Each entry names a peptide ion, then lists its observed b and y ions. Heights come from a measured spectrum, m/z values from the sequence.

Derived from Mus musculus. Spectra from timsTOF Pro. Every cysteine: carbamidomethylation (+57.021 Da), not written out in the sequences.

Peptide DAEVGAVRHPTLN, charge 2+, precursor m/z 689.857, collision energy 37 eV
316.114 / 797 b3, 347.193 / 500 y3,
415.182 / 96 b4, 444.245 / 768 y4,
472.204 / 106 b5, 543.241 / 461 b6,
581.304 / 279 y5, 737.405 / 528 y6,
798.410 / 624 b8, 836.474 / 365 y7,
907.511 / 327 y8, 935.469 / 874 b9,
964.532 / 999 y9, 1063.601 / 586 y10

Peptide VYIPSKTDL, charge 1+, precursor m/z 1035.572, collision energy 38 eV
376.223 / 743 b3, 563.304 / 367 y5,
660.356 / 999 y6, 688.403 / 171 b6,
773.440 / 384 y7, 789.451 / 418 b7,
904.477 / 427 b8

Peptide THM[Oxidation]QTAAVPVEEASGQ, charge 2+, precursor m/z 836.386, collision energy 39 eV
362.167 / 266 y4, 491.210 / 330 y5,
514.208 / 186 b4, 615.256 / 107 b5,
620.252 / 82 y6, 686.293 / 64 b6,
719.321 / 159 y7, 757.330 / 220 b7,
816.373 / 999 y8, 856.398 / 464 b8,
915.442 / 128 y9, 986.479 / 122 y10,
1052.519 / 31 b10

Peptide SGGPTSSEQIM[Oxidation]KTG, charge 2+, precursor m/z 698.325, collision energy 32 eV
299.135 / 397 b4, 305.182 / 580 y3,
400.183 / 529 b5, 452.217 / 566 y4,
487.215 / 191 b6, 565.301 / 698 y5,
574.247 / 147 b7, 693.360 / 735 y6,
703.289 / 191 b8, 822.403 / 492 y7,
831.348 / 580 b9, 909.435 / 375 y8,
944.432 / 514 b10, 996.467 / 999 y9,
1091.467 / 330 b11, 1097.514 / 235 y10

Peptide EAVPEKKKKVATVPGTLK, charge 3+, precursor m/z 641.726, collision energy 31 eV
515.319 / 353 y5, 569.353 / 696 b10++,
699.464 / 878 y13++, 715.435 / 626 y7,
763.985 / 494 y14++, 782.441 / 192 b7,
786.472 / 262 y8, 812.511 / 999 y15++,
862.046 / 474 y16++, 885.540 / 303 y9,
910.536 / 232 b8, 1013.635 / 596 y10

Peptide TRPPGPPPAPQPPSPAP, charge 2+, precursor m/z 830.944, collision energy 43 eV
371.193 / 615 y4, 452.262 / 648 b4,
509.283 / 999 b5, 565.298 / 977 y6,
606.336 / 252 b6, 693.357 / 461 y7,
703.389 / 252 b7, 790.409 / 373 y8,
800.441 / 637 b8, 861.446 / 241 y9,
871.478 / 889 b9, 968.531 / 582 b10,
1096.590 / 758 b11

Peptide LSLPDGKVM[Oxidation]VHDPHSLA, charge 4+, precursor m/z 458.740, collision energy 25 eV
427.230 / 533 y4, 438.222 / 433 y8++,
524.283 / 416 y5, 561.274 / 566 y10++,
639.310 / 483 y6, 653.832 / 516 y12++,
654.834 / 549 b12++, 711.346 / 375 y13++,
759.872 / 333 y14++, 771.890 / 999 b14++,
776.369 / 450 y7, 875.437 / 458 y8,
1022.472 / 183 y9

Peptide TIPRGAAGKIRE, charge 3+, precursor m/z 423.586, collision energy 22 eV
417.246 / 102 y3, 479.283 / 169 y9++,
527.809 / 999 y10++, 545.341 / 134 y4,
584.352 / 267 y11++, 667.389 / 79 b7,
801.458 / 88 y8

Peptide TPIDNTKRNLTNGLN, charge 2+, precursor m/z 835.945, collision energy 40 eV
427.219 / 418 b4, 518.257 / 999 y5,
541.262 / 163 b5, 631.341 / 379 y6,
642.309 / 131 b6, 745.384 / 255 y7,
770.404 / 372 b7, 926.505 / 131 b8,
1029.580 / 313 y9

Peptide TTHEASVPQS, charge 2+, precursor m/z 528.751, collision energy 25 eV
331.161 / 683 y3, 469.204 / 986 b4,
540.241 / 873 b5, 627.273 / 455 b6,
726.342 / 999 b7, 823.394 / 594 b8,
854.400 / 266 y8, 951.453 / 455 b9

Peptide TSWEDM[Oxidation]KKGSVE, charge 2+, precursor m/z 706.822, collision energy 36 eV
375.166 / 882 b3, 504.209 / 999 b4,
519.277 / 786 y5, 647.372 / 786 y6,
794.408 / 340 y7, 894.366 / 349 b7,
909.435 / 271 y8, 1022.461 / 407 b8,
1038.477 / 87 y9, 1079.483 / 87 b9

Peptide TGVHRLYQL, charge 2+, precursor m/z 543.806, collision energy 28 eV
395.204 / 582 b4, 423.224 / 377 y3,
536.308 / 622 y4, 551.305 / 509 b5,
664.389 / 536 b6, 692.409 / 126 y5,
827.452 / 615 b7, 829.468 / 999 y6,
928.536 / 437 y7, 955.511 / 377 b8,
985.558 / 146 y8